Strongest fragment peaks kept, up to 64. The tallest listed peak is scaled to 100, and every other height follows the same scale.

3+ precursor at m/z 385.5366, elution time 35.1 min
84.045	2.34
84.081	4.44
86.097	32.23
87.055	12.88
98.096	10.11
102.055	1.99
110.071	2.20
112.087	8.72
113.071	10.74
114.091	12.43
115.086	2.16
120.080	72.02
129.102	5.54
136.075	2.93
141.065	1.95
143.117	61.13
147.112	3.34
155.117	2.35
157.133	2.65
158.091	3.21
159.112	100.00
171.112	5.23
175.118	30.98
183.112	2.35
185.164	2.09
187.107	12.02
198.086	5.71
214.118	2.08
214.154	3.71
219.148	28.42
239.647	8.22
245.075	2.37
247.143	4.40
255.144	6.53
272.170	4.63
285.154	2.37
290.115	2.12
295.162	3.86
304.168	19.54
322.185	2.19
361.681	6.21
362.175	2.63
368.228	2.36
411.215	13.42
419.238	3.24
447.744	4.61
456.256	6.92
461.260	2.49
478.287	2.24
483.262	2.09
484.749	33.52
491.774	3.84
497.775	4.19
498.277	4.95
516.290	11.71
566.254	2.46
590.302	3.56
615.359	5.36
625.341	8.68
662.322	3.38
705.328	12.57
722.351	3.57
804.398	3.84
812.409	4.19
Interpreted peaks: y1 175.118; y3 478.287; y3^2+ 239.647; y4^2+ 304.168; y5 722.351; y5^2+ 361.681; y6^2+ 411.215; y7^2+ 484.749; b2 187.107; y1-NH3 158.091; y3-NH3 461.260; y4-NH3 590.302; y4-H2O^2+ 295.162; y5-NH3 705.328; y6-NH3 804.398; a2 159.112; VF-CO internal 219.148; DE internal 245.075; VF internal 247.143; imm E-H2O 84.045; imm E 102.055; imm R-NH3 112.087; imm F 120.080
Likeliest peptide: SVFVDEFRR
ID confidence: almost certain
Modified residues: none
Molecular formula: C52H79N15O15
Monoisotopic mass: 1153.5880 Da
Matched intensity: 58%
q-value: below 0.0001
From protein: SET domain-containing protein (PTTT1_LOCUS2480, A0A8J9RY90)
Residues: 1031-1039
Precursor neutral mass: 1153.588 Da

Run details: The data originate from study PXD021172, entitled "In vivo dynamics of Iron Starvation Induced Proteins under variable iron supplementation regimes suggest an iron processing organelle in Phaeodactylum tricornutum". The sample under study is from Phaeodactylum tricornutum. Recorded for this sample: material: cells. Proteins were proteolysed with trypsin. The instrument used was Q Exactive Plus.